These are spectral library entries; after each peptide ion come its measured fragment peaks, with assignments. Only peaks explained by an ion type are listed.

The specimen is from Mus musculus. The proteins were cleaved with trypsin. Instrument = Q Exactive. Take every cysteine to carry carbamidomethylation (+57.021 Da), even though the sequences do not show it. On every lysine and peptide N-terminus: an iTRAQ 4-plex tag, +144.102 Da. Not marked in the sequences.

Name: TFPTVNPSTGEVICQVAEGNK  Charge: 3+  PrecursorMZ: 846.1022
120.081 21 imm F
145.108 31 intact tag
246.157 14 b1+
289.097 25 internal CQ
291.215 49 y1+
393.226 25 b2+
405.258 15 y2+
462.279 52 y3+
472.205 15 internal PSTGE
573.312 100 b4-H2O+
591.323 50 b4+
662.355 53 y5+
672.387 18 b5-H2O+
690.392 28 b5+
761.429 22 y6+
804.438 82 b6+
1049.515 18 y8+
Chance of being right: 99%

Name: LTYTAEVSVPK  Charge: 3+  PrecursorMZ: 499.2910
102.055 11 imm E
136.076 7 imm Y
145.108 17 intact tag
194.637 10 y2++
258.193 7 b1+
291.215 49 y1+
359.241 5 b2+
388.267 100 y2+
494.310 5 a3+
522.305 11 b3+
574.366 6 y4+
605.342 26 b4-H2O+
623.353 12 b4+
676.380 17 b5-H2O+
694.390 18 b5+
823.432 34 b6+
991.522 8 b8-H2O+
Chance of being right: 99%

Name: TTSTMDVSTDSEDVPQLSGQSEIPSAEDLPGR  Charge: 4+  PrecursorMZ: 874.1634
145.108 7 intact tag
175.119 17 y1+
199.071 5 internal TD-H2O
217.082 10 internal TD
226.118 46 internal PQ
246.156 8 b1+
312.168 9 y3-NH3+
314.097 6 internal DSE-H2O
329.193 28 y3+
332.108 10 internal DSE
339.203 16 internal PQL
385.173 6 internal PSAE
426.234 6 internal PQLS
442.277 50 y4+
471.237 10 y9++
500.199 11 internal PSAED
517.273 18 b4-H2O+
535.285 11 b4+
557.304 11 y5+
648.316 7 b5-H2O+
666.326 9 b5+
686.344 6 y6+
757.383 11 y7+
781.352 99 b6+
827.386 7 y8-NH3+
844.415 20 y8+
880.420 30 b7+
923.457 8 y9-H2O+
941.468 100 y9+
949.440 10 b8-H2O+
967.454 8 b8+
1054.551 9 y10+
1270.628 7 y12+
1514.638 5 b13+
Chance of being right: 99%

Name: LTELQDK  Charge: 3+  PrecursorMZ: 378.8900
101.071 11 imm Q
102.055 7 imm E
145.108 31 intact tag
230.198 10 a1+
258.193 20 b1+
258.648 6 y3-H2O++
291.215 100 y1+
341.230 13 b2-H2O+
359.241 15 b2+
388.230 4 y2-H2O+
406.242 37 y2+
460.289 17 a3+
470.273 11 b3-H2O+
488.284 54 b3+
516.292 4 y3-H2O+
517.274 43 y3-NH3+
534.300 3 y3+
601.367 4 b4+
Chance of being right: 99%

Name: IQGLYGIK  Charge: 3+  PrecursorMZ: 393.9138
136.076 100 imm Y
145.108 28 intact tag
193.097 2 internal YG-CO
221.092 2 internal YG
230.198 9 a1+
258.193 12 b1+
274.187 2 y1-NH3+
291.215 99 y1+
386.252 13 b2+
404.299 17 y2+
426.247 2 b3-NH3+
443.273 57 b3+
461.320 42 y3+
528.363 19 a4+
556.357 15 b4+
624.384 7 y4+
Chance of being right: 99%